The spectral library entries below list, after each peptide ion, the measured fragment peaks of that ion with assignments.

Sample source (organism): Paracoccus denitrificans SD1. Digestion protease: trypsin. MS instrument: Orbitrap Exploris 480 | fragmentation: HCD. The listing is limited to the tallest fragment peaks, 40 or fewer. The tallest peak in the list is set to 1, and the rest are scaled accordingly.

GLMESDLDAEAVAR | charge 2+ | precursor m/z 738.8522
104.053 [0.72] M immonium
116.280 [0.05]
143.118 [0.35] a2
171.113 [0.25] b2
175.119 [0.12] y1
187.071 [0.03] internal-DA
188.074 [0.05]
201.087 [0.05] internal-AE
217.137 [0.03]
233.095 [0.16] internal-ME-CO
246.156 [0.17] y2
257.132 [0.19]
261.090 [0.44] internal-ME
300.153 [0.05] internal-LDA
302.153 [0.19] b3
330.111 [0.03] internal-MES-H2O
332.110 [0.03] internal-ESD
345.224 [0.08] y3
348.122 [0.08] internal-MES
403.201 [0.05] a4
416.261 [0.19] y4
431.195 [0.06] b4
445.138 [0.04]
463.149 [0.07] internal-MESD
545.304 [0.13] y5
615.253 [0.03]
616.341 [0.40] y6
644.792 [0.04] y12-H2O^2+
653.798 [0.03] y12^2+
729.845 [0.05] parent-H2O^2+
731.367 [0.60] y7
830.433 [0.03]
844.451 [0.39] y8
959.478 [0.39] y9
1028.492 [0.04] y10-H2O
1046.511 [1.00] y10
1157.543 [0.11] y11-H2O
1163.561 [0.03]
1175.553 [0.59] y11
1306.594 [0.18] y12
Probability: 99%

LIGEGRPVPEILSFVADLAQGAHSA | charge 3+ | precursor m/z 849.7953
199.180 [0.64] a2
201.123 [0.27] internal-LS
227.175 [0.16] b2
243.135 [0.12] internal-EI
268.166 [0.15]
314.146 [0.39] y3
340.187 [0.13] internal-PEI
442.203 [0.47] y5
524.794 [0.50] b10^2+
552.254 [0.12] y6-H2O
553.238 [0.15] y6-NH3
567.340 [0.13]
570.264 [0.26] y6
581.336 [0.46] b11^2+
637.872 [0.24] b12^2+
641.300 [0.52] y7
672.383 [0.51] b13-H2O^2+
746.410 [0.30] b14-NH3^2+
754.385 [0.32] y8
755.412 [0.11]
822.478 [0.35] b8
869.414 [0.46] y9
889.953 [0.34]
940.451 [1.00] y10
943.466 [0.11]
946.492 [0.27]
946.991 [0.41]
947.510 [0.23]
1003.034 [0.43]
1039.522 [0.42] y11
1048.577 [0.54] b10
1117.613 [0.12] b22^2+
1161.647 [0.45] b11
1186.588 [0.13] y12
1250.647 [0.12]
1273.611 [0.12] y13
1274.724 [0.29]
1313.622 [0.14]
1343.763 [0.22] b13-H2O
1509.847 [0.11]
Probability: 90%

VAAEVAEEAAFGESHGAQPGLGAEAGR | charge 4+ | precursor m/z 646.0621
201.087 [0.18] internal-AE
242.150 [0.11] b3
272.124 [0.08] internal-AAE
300.155 [0.10] internal-AEV
303.177 [0.18] y3
330.130 [0.06] internal-AEE
343.198 [0.06] a4
371.192 [0.26] b4
414.222 [0.27] y9^2+
432.220 [0.19] y4
442.219 [0.07]
470.261 [0.10] b5
500.236 [0.05]
503.257 [0.16] y5
541.298 [0.08] b6
560.279 [1.00] y6
571.272 [0.08] y18^3+
654.325 [0.05] y14^2+
667.279 [0.14]
670.342 [0.10] b7
673.363 [0.18] y7
700.315 [0.07]
730.384 [0.16] y8
747.358 [0.24] y16^2+
771.352 [0.08]
799.383 [0.17] b8
814.349 [0.16]
820.893 [0.20] y17^2+
827.436 [0.47] y9
856.410 [0.14] y18^2+
870.421 [0.16] b9
885.381 [0.08]
891.933 [0.07] y19^2+
941.455 [0.08] b10
955.495 [0.06] y10
956.429 [0.11]
968.419 [0.06]
1083.557 [0.13] y12
1214.506 [0.05]
1285.547 [0.07]
Probability: 99%

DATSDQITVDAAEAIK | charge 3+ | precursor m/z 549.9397
120.081 [0.19]
129.102 [0.15] y1-H2O
136.076 [0.14]
147.113 [0.23] y1
159.076 [0.73] a2
161.092 [0.16] internal-TS-CO
173.128 [0.41] internal-TV-CO
175.119 [0.18]
187.071 [0.38] b2
189.087 [0.15] internal-TS
193.097 [0.16]
201.087 [0.16] internal-AE
201.124 [0.19] internal-TV
215.139 [0.12] internal-IT
260.197 [0.14] y2
272.124 [0.12] internal-AAE
288.119 [0.15] b3
304.113 [0.13] internal-TSD
331.123 [0.15] internal-SDQ
331.235 [0.16] y3
343.158 [0.12]
407.682 [0.13]
432.175 [0.14] internal-TSDQ
458.183 [0.21]
460.278 [0.13] y4
485.773 [0.12]
501.269 [0.15]
531.314 [0.21] y5
600.224 [0.25] b6-H2O
602.351 [0.39] y6
618.236 [0.18] b6
681.335 [0.14]
684.405 [0.20]
687.338 [0.14]
717.378 [1.00] y7
755.441 [0.26]
773.434 [0.13]
816.446 [0.53] y8
909.452 [0.20]
917.493 [0.61] y9
Probability: 99%

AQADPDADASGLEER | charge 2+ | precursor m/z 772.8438
128.837 [0.05]
128.948 [0.03]
166.049 [0.04]
171.149 [0.04]
172.108 [0.04] a2
175.119 [0.08] y1
183.076 [0.29] b2-NH3
199.144 [0.04]
200.103 [0.83] b2
213.087 [0.07] internal-DP
235.119 [0.03]
271.140 [0.18] b3
284.123 [0.03] internal-ADP
298.102 [0.03]
301.187 [0.09]
304.162 [0.10] y2
315.130 [0.07] internal-QAD
328.112 [0.03] internal-DPD
369.141 [0.09] b4-NH3
386.167 [0.17] b4
399.151 [0.06] internal-ADPD
433.203 [0.04] y3
470.187 [0.03] internal-PDADA
580.266 [0.26] y11^2+
603.311 [0.06] y5
658.317 [0.15]
690.344 [0.11] y6
728.320 [0.03] y14-H2O^2+
761.378 [0.20] y7
763.418 [0.06]
763.907 [0.03]
876.405 [0.14] y8
947.444 [0.19] y9
1018.453 [0.03]
1062.467 [0.08] y10
1141.497 [0.03]
1159.522 [1.00] y11
1208.661 [0.03]
1274.551 [0.17] y12
1345.587 [0.26] y13
Probability: 99%